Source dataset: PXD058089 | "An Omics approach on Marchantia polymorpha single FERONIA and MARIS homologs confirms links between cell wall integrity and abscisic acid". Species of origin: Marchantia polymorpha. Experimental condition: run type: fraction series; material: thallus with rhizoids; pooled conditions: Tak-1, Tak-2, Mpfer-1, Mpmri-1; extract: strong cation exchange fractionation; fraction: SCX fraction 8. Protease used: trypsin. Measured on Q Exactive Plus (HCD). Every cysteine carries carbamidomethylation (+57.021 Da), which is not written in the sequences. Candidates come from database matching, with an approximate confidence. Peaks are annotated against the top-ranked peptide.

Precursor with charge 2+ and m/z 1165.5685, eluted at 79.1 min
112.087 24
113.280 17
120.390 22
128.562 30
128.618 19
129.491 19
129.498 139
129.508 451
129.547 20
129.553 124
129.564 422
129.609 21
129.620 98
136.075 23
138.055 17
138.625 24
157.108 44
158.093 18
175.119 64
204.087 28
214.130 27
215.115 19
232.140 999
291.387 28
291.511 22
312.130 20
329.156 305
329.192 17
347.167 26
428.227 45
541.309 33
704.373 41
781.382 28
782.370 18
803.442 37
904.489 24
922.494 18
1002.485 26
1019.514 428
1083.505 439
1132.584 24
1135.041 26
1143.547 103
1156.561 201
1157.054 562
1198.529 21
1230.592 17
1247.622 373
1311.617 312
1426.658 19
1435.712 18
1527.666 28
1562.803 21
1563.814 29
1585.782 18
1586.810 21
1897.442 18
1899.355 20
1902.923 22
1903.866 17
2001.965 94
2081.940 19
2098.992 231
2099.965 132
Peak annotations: 112.087 R-NH3 immonium, 136.075 Y immonium, 157.108 y1-H2O, 158.093 y1-NH3, 175.119 y1, 214.130 b2, 215.115 y2-NH3, 232.140 y2, 312.130 b3-NH3, 329.156 b3, 347.167 y3, 428.227 b4, 541.309 b5, 704.373 b6, 781.382 y7, 803.442 b7, 904.489 b8, 1002.485 b9-NH3, 1019.514 b9, 1083.505 y10, 1156.561 precursor-H2O^2+, 1157.054 precursor-NH3^2+, 1198.529 y11, 1230.592 b11-NH3, 1247.622 b11, 1311.617 y12, 1426.658 y13, 1435.712 b13, 1902.923 y17, 2001.965 y18, 2098.992 b19, 2099.965 y19-NH3
ID: RGDVLYVTDLDSTNGTYLDGR
Probability correct: 99%
Mass error: +1.6 ppm
Explained intensity: 71%
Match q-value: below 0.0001
Measured neutral mass: 2329.122 Da
Residues whose order the peaks leave open: R1-G2, S12-T13, G15-L18